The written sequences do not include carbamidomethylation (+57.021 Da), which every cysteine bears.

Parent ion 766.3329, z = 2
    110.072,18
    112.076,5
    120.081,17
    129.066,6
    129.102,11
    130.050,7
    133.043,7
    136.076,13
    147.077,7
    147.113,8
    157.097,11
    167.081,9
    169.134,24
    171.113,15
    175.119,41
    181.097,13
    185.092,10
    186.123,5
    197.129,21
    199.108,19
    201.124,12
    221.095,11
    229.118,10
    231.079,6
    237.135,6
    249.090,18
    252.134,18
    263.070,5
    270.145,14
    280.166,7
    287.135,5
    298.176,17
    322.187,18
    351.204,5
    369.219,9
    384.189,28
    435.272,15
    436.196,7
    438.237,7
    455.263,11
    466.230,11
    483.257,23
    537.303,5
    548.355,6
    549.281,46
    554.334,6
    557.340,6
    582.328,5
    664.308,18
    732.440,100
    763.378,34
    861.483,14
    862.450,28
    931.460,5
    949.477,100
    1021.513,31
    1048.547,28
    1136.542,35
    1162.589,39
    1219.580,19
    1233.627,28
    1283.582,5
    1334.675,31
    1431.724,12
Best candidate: M(ox)TM(ox)DCEPSLLFR
ID confidence: near certain
Runners-up: n/a
Modifications: oxidation on M1 and oxidation on M3
Molecular formula: C63H102N16O22S3
Error: -0.3 ppm
Intensity explained: 33%
Observed mass: 1530.651 Da
Ion assignments: 120.081 imm F, 133.043 imm C(cam), 175.119 y1, 185.092 b2-CH4SO, 221.095 a2, 231.079 b2-H2O, 249.090 b2, 280.166 int. PSL-H2O, 298.176 int. PSL, 322.187 y2, 435.272 y3, 548.355 y4, 732.440 y6, 861.483 y7, 1021.513 y8, 1136.542 y9, 1219.580 y10-CH4SO, 1283.582 y10

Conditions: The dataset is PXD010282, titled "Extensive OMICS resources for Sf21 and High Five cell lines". Species in the dataset: Spodoptera frugiperda and Trichoplusia ni. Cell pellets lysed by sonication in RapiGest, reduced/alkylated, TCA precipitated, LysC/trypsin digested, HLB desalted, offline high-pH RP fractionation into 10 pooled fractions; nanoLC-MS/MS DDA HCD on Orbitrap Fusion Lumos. Sample conditions: strain: Sf21; material: cells; extract: tryptic peptides, high pH reversed-phase prefractionated; method: MaxQuant Andromeda peak list, HCD FTMS. The peptides result from digestion with trypsin. Multiply charged fragments may be listed at their singly charged m/z, since the data were charge-deconvoluted.